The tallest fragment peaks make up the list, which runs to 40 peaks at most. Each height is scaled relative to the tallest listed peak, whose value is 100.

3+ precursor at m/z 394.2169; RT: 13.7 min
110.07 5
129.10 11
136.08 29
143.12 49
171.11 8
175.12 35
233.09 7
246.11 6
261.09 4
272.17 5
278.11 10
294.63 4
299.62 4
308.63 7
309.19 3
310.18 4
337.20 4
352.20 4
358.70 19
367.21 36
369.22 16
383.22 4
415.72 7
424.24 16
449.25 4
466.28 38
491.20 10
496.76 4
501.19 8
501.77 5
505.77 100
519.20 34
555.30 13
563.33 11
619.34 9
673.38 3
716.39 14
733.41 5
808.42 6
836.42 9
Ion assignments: {"110.07": "imm(H)", "136.08": "imm(Y)", "143.12": "a(2)", "171.11": "b(2)", "175.12": "y(1)", "278.11": "int YN", "310.18": "y(5)-17^2", "358.70": "y(6)-17^2", "367.21": "y(6)^2", "383.22": "y(3)", "415.72": "y(7)-17^2", "424.24": "y(7)^2", "505.77": "y(8)^2", "555.30": "y(9)^2", "619.34": "y(5)-17", "716.39": "y(6)-17"}
Shortlist:
  AVYNPPRAHR (confidence 99%)
PTMs: none
Elemental formula: C52H81N19O13
Calculated monoisotopic mass: 1179.6261 Da
Bond coverage: 6 of 9
Neutral mass: 1179.629 Da
Order not shown by the fragments: P5-R7, A8-H9

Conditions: MS2 fragmentation method: HCD. Source: synthetic peptides.